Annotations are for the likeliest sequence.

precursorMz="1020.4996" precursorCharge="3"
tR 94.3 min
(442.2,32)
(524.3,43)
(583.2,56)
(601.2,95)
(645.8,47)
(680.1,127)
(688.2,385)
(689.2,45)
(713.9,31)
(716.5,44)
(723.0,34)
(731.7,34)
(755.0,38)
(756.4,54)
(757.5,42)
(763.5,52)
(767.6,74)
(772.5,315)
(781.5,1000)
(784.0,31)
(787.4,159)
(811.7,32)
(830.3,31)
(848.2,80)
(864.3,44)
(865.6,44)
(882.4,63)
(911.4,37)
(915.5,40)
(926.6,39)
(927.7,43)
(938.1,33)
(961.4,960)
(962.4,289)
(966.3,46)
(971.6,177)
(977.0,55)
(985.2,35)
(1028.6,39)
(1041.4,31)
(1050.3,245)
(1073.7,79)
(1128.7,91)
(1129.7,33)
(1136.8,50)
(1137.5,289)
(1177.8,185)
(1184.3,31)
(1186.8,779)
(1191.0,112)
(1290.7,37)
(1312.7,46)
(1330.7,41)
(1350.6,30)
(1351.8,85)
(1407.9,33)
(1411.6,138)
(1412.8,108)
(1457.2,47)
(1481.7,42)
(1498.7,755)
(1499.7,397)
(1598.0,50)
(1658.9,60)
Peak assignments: 688.2 [y6] | 787.4 [y7 +V] | 915.5 [y8 +Q] | 1028.6 [y9 +L] | 1330.7 [y12 +NST] | 1498.7 [y14 +PA] | 680.1 [b6] | 848.2 [b8 +PA] | 961.4 [b9 +L] | 781.5 [b15 2+] | 1658.9 [b16 +P] | 865.6 [b17 2+ +A] | 1137.5 [b22 2+] | 1186.8 [b23 2+ +V] | 1312.7 [y12-H2O] | 1481.7 [y14-NH3] | 772.5 [b15-H2O 2+] | 1177.8 [b23-H2O 2+] | 689.2 [y6 iso1] | 962.4 [b9 iso1] | 1499.7 [y14 iso1]
Interpretation: GQHVEEPALPSETSVPANSTLQVPTENVE
Match confidence: confident, 99%
Mods: none
Formula: C130H207N35O50
Calculated monoisotopic mass: 3058.4731 Da
Precursor error: +1.3 ppm
Intensity explained: 70%
Backbone bonds with an ion: 10 of 28
From protein: Uncharacterized protein C12G12.07c (SPAC12G12.07c, Q09871)
Location: 261-289
Species: Schizosaccharomyces pombe
Measured neutral mass: 3058.477 Da
Residues whose order the peaks leave open: G1-E6, P7-A8, P10-V15, N18-T20, P24-E29

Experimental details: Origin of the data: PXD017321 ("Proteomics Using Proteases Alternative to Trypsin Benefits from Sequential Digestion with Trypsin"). Species: Schizosaccharomyces pombe OY26. The mass spectrometer used was LTQ Orbitrap Elite, with CID as the fragmentation method. Fragment masses are of low resolution, good to about 0.5 m/z.